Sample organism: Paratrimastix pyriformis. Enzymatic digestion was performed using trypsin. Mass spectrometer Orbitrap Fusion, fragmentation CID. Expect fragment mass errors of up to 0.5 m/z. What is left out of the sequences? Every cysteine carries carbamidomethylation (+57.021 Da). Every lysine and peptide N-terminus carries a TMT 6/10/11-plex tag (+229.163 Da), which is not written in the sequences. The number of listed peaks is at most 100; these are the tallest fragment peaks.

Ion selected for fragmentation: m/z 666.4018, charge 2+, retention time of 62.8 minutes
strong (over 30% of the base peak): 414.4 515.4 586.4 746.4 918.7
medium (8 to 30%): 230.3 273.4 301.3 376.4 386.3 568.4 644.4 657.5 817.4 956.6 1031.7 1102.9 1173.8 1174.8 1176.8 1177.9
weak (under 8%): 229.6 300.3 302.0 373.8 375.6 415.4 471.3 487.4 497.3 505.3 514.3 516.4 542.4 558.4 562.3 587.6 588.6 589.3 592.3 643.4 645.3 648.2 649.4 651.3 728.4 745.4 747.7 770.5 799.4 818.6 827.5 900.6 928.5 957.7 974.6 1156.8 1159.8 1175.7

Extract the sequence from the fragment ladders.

The neutral mass is 1330.789 Da for the 2+ precursor at m/z 666.4018.

y ions: C-terminus first, starting mass water plus a proton (19.018):
y1 376.4: +357.4 = K(+229.16)
y2 505.3: +128.9 = E
y3 562.3: +57.0 = G
y4 649.4: +87.1 = S
y5 746.4: +97.0 = P
y6 817.4: +71.0 = A
y7 918.7: +101.3 = T
y8 1031.7: +113.0 = L/I
Between the last y ion and the whole peptide (MH+): 300.1 = A with the terminal +229.16

Here is the b series, read from the N-terminus and starting from a proton (1.007):
b1 301.3: +300.3 = A with the terminal +229.16
b2 414.4: +113.1 = L/I
b3 515.4: +101.0 = T
b4 586.4: +71.0 = A
b6 770.5: +184.1 = a gap, perhaps A + L/I, or P + S
b7 827.5: +57.0 = G
b8 956.6: +129.1 = E
Between the last b ion and the whole peptide (MH+ - H2O): 357.2 = K(+229.16)

So the match is AITAPSGEK, and its mass works out to 1330.786 Da. Telling L from I takes more than these masses.

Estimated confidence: 99%
Peaks accounted for:
mz,ion
273.4,a1
301.3,b1
376.4,y1
386.3,a2
414.4,b2
415.4,b2 13C
497.3,b3-H2O
505.3,y2
515.4,b3
516.4,b3 13C
558.4,a4
562.3,y3
568.4,b4-H2O
586.4,b4
587.6,b4 13C
649.4,y4
657.5,prec-H2O²⁺
728.4,y5-H2O
746.4,y5
770.5,b6
817.4,y6
818.6,y6 13C
827.5,b7
900.6,y7-H2O
918.7,y7
956.6,b8
957.7,b8 13C
1031.7,y8